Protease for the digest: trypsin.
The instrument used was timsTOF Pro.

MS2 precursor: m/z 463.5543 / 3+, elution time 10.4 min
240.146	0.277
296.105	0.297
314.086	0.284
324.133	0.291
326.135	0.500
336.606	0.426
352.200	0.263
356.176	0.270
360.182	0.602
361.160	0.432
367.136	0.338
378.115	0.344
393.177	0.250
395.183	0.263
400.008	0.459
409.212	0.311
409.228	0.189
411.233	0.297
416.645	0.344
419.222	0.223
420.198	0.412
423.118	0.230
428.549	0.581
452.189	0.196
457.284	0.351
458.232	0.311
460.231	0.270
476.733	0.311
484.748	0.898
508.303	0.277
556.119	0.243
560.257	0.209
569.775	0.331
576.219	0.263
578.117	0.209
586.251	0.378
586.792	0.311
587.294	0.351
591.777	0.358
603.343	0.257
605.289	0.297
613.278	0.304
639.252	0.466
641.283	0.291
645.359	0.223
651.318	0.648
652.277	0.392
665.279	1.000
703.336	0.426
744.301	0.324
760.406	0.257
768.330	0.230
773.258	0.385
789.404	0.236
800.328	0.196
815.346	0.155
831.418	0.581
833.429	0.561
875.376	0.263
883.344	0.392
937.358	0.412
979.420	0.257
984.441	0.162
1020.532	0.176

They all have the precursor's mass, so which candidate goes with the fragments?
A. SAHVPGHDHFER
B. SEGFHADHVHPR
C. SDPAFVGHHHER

SEGFHADHVHPR (B).

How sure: 0.99
Annotated peaks:
  409.23 y3
  484.75 y8++
  508.30 y4
  586.79 y10++
  587.29 y10++ M+1
  645.36 y5
  651.32 y11++
  744.30 b7
  831.42 y7